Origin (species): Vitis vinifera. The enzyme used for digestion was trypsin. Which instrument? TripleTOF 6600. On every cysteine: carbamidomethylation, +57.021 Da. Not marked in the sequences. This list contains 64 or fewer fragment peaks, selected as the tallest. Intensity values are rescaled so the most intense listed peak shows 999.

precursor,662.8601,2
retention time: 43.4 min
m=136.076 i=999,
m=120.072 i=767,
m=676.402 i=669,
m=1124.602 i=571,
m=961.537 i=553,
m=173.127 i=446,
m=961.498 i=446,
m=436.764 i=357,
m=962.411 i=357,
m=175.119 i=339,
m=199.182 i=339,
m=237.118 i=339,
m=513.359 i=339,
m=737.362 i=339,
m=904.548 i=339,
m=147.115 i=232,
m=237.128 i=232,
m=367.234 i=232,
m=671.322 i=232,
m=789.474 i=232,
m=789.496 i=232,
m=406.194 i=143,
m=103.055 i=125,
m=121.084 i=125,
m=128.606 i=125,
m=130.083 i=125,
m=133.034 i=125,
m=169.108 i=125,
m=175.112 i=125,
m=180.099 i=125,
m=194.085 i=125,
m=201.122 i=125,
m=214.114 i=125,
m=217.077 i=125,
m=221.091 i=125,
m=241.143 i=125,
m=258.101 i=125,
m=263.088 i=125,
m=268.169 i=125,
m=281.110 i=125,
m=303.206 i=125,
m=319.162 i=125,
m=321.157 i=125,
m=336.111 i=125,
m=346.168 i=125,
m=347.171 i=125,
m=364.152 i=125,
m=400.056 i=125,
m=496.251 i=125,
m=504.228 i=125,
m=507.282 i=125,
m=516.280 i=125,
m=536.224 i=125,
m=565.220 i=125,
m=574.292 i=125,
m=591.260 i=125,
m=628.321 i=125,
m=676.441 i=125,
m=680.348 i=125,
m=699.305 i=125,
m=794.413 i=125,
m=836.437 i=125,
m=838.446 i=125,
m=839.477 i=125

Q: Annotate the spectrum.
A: [(147.12, "y1"), (303.21, "y3"), (513.36, "y5"), (676.40, "y6"), (789.50, "y7"), (904.55, "y8"), (961.54, "y9"), (1124.60, "y10"), (201.12, "b2"), (536.22, "b5"), (130.08, "y1-NH3"), (346.17, "b3-H2O"), (173.13, "a2"), (268.17, "int. PLG"), (367.23, "int. PLGV"), (136.08, "immonium Y")]

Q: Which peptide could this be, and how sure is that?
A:
- VTYGDIYPLGVK - firm

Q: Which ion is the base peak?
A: At m/z 136.076 the ion is immonium Y, which denotes the immonium ion of tyrosine.

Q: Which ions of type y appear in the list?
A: y1, y3, y5, y6, y7, y8, y9 and y10.

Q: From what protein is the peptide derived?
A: L-ascorbate oxidase-like (VitviT2T_017778, A0ABY9CVG5), residues 33 to 44; it is shared, with other genes numbering 4.